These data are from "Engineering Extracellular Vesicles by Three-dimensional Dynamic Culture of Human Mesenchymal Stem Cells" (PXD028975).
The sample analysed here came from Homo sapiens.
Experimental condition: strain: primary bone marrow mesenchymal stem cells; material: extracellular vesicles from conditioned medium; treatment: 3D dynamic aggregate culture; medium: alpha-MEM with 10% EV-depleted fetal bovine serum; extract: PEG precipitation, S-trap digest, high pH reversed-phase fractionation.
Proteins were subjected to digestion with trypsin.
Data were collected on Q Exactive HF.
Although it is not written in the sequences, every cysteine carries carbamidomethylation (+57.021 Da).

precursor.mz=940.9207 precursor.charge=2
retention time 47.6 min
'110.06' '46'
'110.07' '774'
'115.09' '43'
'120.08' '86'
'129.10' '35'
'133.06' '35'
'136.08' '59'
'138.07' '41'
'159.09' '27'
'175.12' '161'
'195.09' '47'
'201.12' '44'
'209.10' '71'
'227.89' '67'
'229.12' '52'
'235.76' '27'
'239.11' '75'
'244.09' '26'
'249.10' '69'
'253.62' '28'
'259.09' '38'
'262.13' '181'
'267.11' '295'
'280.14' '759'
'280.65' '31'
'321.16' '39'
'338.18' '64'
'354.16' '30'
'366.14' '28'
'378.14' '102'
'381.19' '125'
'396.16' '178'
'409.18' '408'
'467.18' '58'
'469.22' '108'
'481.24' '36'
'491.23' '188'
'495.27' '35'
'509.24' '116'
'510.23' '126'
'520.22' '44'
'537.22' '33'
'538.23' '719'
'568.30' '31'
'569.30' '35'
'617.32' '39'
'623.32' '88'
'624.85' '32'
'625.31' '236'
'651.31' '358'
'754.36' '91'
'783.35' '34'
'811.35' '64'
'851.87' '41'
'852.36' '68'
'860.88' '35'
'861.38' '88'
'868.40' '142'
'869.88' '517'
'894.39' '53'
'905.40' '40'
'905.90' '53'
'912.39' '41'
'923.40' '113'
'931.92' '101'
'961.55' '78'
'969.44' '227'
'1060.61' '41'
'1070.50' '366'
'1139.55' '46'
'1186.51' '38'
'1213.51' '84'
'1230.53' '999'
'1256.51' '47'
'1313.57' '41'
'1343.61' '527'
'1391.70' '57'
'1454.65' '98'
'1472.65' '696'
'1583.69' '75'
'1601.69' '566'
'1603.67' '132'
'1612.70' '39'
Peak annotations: 1230.53 [y(10)]; 110.07 [H immonium]; 280.14 [b(3)]; 538.23 [b(5)]; 1472.65 [y(12)]; 1601.69 [y(13)]; 1343.61 [y(11)]; 869.88 [y(14)(2+)]; 409.18 [b(4)]; 1070.50 [y(9)]; 651.31 [b(6)]; 267.11 [HE internal]; 625.31 [y(5)]; 969.44 [y(8)]; 262.13 [b(3)-H2O]; 175.12 [y(1)]; 868.40 [y(7)]; 510.23 [a(5)]; 509.24 [HEEI internal]; 469.22 [y(3)]; 931.92 [parent-H2O(2+)]; 1454.65 [y(12)-H2O]; 754.36 [y(6)]; 861.38 [y(14)-NH3(2+)]; 623.32 [a(6)]; 1213.51 [y(10)-NH3]; 239.11 [HE-CO internal]; 1583.69 [y(13)-H2O]; 209.10 [AH internal]; 249.10 [HE-H2O internal]; 811.35 [b(7)]; 338.18 [y(2)]; 136.08 [Y immonium]; 905.90 [y(15)(2+)+i]; 894.39 [b(8)-H2O]; 1256.51 [b(11)]; 520.22 [b(5)-H2O]; 115.09 [a(2)]; 912.39 [b(8)]; 905.40 [y(15)(2+)]; 321.16 [y(2)-NH3]; 259.09 [EE internal]; 860.88 [y(14)-H2O(2+)]; 783.35 [a(7)]; 568.30 [y(4)]; 244.09 [NE internal]
Likeliest peptide: AAHEEICTTNEGVMYR (confident)
PTMs: only the fixed ones | Chemical formula: C77H121N23O28S2 | Theoretical neutral mass: 1879.8193 Da | Backbone bonds with an ion: 15 of 15 | Measured neutral mass: 1879.827 Da | Order not shown by the fragments: none